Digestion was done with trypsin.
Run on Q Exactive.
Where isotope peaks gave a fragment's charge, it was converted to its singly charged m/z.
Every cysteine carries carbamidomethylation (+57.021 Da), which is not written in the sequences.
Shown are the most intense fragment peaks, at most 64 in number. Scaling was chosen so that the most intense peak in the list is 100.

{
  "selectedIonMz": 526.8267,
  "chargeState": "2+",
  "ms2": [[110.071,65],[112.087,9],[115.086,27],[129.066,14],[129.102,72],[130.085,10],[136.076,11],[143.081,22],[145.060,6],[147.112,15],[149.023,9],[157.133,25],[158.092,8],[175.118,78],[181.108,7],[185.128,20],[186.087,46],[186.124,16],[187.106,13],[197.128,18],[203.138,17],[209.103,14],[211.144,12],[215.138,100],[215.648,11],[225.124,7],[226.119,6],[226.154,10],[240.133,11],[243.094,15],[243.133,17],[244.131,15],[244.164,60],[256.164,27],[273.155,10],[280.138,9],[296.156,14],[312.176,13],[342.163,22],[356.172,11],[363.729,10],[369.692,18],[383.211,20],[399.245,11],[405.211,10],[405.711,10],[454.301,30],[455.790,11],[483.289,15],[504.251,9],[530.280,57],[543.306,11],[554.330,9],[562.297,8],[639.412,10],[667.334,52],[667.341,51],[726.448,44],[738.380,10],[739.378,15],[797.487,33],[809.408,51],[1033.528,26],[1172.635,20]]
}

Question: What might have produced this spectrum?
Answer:
- AALASGKPLPK (near certain, 99%)

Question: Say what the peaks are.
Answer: y1 at 147.112 | y2 at 244.164 | y4 at 454.301 | y6 at 639.412 | y7 at 726.448 | y7(2+) at 363.729 | y8 at 797.487 | y8(2+) at 399.245 | y9(2+) at 455.790 | b2 at 143.081 | b3 at 256.164 | y1-18 at 129.102 | y1-17 at 130.085 | y2-18 at 226.154 | a2 at 115.086 | internal-SGK at 273.155

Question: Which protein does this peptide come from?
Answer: U3 small nucleolar ribonucleoprotein protein IMP4 (DASC09_001990, A0AAV5QDS3, Saccharomycopsis crataegensis), residues 34 to 44.

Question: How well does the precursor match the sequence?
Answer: The theoretical m/z is 526.8268, which gives an error of -0.1 ppm.